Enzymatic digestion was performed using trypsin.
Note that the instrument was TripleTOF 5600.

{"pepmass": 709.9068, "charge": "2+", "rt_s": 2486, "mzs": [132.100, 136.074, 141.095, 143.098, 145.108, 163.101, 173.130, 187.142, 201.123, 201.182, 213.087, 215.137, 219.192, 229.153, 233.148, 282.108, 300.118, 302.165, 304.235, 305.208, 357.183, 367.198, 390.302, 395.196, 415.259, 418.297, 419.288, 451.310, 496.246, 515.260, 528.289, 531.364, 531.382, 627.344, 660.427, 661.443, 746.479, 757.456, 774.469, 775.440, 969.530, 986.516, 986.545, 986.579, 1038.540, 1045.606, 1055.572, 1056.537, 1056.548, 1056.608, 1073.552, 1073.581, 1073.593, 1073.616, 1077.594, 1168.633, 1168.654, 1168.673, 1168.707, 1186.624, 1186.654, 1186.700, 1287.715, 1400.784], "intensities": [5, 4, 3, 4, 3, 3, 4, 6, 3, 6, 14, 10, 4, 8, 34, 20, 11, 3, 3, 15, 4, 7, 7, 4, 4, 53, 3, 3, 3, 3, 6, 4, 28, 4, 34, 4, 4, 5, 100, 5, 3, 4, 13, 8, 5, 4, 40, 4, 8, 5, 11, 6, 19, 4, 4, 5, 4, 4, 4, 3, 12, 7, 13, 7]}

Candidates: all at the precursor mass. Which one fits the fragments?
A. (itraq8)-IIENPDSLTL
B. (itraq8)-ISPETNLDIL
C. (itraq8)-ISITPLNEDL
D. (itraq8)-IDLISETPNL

A, namely (itraq8)-IIENPDSLTL. Matched b and y fragment ions: 10 for A, 3 for B, 3 for C and 3 for D.

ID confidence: very high
Fragment annotation:
y1	132.10
int(SL-28)	173.13
int(SL)	201.12
int(PD)	213.09
y2-18	215.14
y2	233.15
int(PDS-18)	282.11
int(PDS)	300.12
a1	390.30
y4-18	415.26
b1	418.30
b2	531.38
y6-18	627.34
b3	660.43
b4	774.47
b6-17	969.53
b6	986.55
b7-18	1055.57
b7-17	1056.55
b7	1073.58
b8-18	1168.65
b8	1186.65
b9	1287.72